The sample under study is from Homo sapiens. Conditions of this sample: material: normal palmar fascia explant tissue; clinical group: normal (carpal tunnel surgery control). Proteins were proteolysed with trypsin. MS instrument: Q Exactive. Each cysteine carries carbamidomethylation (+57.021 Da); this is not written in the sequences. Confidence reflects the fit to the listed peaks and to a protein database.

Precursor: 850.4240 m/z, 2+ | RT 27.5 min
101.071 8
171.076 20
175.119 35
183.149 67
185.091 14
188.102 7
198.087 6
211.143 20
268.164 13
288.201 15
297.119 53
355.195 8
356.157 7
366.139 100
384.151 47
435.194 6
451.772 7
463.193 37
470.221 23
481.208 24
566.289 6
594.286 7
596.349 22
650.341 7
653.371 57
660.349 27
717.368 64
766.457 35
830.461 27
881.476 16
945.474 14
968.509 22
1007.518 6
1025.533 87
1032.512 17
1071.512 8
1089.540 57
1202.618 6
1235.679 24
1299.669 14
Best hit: QGQSPLGSDLGP[Oxidation]QMLR
Estimated probability: 55%
Competing matches: QGQSPLGSDLGPQM[Oxidation]LR (40%)
Neutral mass: 1698.833 Da
Annotated peaks (first sequence): 101.071 [a(1)], 171.076 [internal GP[Oxidation]], 175.119 [y(1)], 183.149 [internal PL-CO], 185.091 [internal SP], 211.143 [internal PL], 268.164 [internal PLG], 288.201 [y(2)], 297.119 [b(3)-NH3], 355.195 [internal SPLG], 384.151 [b(4)-NH3], 470.221 [internal PLGSD], 481.208 [b(5)-NH3], 594.286 [b(6)-NH3], 650.341 [y(12)++], 660.349 [y(5)], 717.368 [y(6)], 830.461 [y(7)], 945.474 [y(8)], 1032.512 [y(9)], 1071.512 [y(10)-H2O], 1089.540 [y(10)], 1202.618 [y(11)], 1299.669 [y(12)]